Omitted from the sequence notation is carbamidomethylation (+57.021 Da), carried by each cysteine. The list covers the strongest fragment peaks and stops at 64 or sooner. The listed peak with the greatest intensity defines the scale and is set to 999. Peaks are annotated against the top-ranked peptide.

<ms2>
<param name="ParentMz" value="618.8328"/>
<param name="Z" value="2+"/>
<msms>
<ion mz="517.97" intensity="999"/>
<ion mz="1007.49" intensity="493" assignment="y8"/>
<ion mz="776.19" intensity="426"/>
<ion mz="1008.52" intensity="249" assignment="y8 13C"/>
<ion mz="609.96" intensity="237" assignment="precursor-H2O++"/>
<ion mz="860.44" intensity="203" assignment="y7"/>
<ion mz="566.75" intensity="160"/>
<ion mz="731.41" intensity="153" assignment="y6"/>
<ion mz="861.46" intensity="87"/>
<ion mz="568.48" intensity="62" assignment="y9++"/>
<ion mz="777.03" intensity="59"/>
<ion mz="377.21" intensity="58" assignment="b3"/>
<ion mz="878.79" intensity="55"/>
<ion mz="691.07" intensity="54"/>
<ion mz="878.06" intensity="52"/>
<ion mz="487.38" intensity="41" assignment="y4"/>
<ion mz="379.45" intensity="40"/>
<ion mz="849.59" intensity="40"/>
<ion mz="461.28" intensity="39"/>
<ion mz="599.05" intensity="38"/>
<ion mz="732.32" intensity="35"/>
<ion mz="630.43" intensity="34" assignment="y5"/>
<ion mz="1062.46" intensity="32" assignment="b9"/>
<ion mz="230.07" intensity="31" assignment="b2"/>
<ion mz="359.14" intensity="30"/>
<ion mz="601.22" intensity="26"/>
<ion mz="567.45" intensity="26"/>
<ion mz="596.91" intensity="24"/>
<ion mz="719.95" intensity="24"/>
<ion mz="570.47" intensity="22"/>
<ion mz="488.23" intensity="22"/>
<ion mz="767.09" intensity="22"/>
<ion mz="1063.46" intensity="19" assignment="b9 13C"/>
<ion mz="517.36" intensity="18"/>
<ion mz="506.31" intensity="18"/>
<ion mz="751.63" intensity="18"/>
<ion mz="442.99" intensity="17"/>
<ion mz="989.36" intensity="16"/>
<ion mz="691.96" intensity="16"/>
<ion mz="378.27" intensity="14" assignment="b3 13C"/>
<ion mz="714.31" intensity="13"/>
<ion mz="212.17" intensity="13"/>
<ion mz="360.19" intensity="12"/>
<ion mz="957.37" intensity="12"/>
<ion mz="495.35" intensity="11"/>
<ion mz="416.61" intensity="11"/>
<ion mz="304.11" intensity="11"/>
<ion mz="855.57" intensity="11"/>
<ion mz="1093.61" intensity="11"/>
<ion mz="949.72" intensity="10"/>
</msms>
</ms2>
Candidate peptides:
1. TKFETE[Methyl]QALR (prob. 90%)
Monoisotopic mass: 1235.6510 Da; Matched intensity: 39%; Precursor neutral mass: 1235.651 Da

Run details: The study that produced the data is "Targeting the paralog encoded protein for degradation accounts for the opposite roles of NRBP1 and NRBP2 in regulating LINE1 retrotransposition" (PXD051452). In terms of species, the sample is from Homo sapiens. Sample conditions: strain: MCF-7; material: cells; extract: immunoprecipitate, in-gel trypsin digest. The peptides result from digestion with trypsin. Fragment m/z values are accurate only to about 0.5.